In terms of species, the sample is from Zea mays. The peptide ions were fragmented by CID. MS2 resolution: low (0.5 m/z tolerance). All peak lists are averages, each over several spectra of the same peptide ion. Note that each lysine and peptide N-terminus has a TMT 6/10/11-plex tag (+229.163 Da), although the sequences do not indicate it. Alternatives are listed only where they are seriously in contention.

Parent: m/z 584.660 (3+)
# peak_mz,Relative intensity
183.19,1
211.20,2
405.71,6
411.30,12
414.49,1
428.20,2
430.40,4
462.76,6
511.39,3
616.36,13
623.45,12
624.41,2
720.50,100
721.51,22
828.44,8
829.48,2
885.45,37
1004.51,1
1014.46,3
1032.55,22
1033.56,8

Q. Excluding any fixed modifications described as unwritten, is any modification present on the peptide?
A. No modifications to list.

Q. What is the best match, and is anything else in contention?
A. VTEGPDGFPLVHVR - confident, 99%

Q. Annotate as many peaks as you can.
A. 411.30 [y3 +HVR] | 623.45 [y5 +LV] | 720.50 [y6 +P] | 462.76 [y8++ +GF] | 430.40 [b2 +VT] | 616.36 [b4 +EG] | 828.44 [b6 +PD] | 885.45 [b7 +G] | 1032.55 [b8 +F] | 511.39 [y9-H2O++] | 1014.46 [b8-H2O] | 624.41 [y5 isotope] | 721.51 [y6 isotope] | 829.48 [b6 isotope] | 1033.56 [b8 isotope]

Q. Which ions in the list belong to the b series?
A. b2, b4, b6, b7 and b8.

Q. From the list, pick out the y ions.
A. y3, y5, y6 and y8.